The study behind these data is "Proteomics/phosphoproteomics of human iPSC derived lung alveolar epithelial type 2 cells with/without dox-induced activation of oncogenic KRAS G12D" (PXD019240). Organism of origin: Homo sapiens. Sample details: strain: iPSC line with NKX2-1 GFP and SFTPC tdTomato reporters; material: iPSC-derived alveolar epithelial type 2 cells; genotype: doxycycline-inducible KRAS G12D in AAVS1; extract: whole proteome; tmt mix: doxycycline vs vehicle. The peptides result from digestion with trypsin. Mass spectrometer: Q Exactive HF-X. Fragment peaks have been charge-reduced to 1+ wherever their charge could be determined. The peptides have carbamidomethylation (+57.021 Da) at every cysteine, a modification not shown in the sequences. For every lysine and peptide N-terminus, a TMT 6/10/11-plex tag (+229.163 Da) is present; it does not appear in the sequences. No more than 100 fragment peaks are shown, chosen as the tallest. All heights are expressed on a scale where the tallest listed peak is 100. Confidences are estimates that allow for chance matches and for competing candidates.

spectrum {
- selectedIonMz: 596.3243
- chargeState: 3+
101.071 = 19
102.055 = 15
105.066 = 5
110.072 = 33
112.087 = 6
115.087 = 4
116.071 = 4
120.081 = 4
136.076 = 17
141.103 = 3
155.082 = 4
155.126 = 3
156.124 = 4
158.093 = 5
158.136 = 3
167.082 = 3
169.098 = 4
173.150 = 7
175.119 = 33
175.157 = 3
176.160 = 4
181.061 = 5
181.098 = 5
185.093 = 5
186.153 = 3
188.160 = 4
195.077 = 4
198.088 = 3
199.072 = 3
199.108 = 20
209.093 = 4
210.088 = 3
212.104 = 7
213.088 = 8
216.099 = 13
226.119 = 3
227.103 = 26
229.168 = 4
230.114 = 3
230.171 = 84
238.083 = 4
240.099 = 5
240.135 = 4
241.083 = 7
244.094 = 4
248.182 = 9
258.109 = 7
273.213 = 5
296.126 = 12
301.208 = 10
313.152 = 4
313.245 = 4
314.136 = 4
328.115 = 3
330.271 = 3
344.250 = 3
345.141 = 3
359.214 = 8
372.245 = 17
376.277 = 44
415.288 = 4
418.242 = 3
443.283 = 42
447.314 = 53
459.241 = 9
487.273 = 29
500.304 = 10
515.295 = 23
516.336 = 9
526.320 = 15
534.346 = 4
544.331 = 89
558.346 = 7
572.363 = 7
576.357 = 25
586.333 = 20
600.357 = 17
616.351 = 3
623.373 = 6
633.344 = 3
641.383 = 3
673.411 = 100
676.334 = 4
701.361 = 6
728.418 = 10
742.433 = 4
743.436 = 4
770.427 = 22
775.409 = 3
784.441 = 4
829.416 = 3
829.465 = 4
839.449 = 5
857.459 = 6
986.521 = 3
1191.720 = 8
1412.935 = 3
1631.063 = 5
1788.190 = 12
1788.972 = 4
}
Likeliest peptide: AAATPESQEPQ[Deamidated]AK, high
Precursor mass error: -0.2 ppm
Share of listed intensity explained: 54%
Bonds covered: 11 of 12
Source protein: MARCKS-related protein (MARCKSL1, P49006)
Protein's organism: Homo sapiens
Order not shown by the fragments: Q8-E9
Explained peaks: {"y1 +K": 376.277, "y2 +A": 447.314, "y3 +Q[Deamidated]": 576.357, "y4 +P": 673.411, "b1 +A": 301.208, "b2 +A": 372.245, "b3 +A": 443.283, "b4 +T": 544.331, "b5 +P": 641.383, "b6 +E": 770.427, "b7 +S": 857.459, "y3-18": 558.346, "y5-18": 784.441, "b4-18": 526.320, "b5-18": 623.373, "b7-18": 839.449, "a1": 273.213, "a2": 344.250, "a3": 415.288, "a4": 516.336, "a6": 742.433, "a7": 829.465, "internal PES-18": 296.126, "internal PES": 314.136, "internal ESQ": 345.141, "imm(Q)": 101.071, "imm(E)": 102.055, "whole tag": 230.171}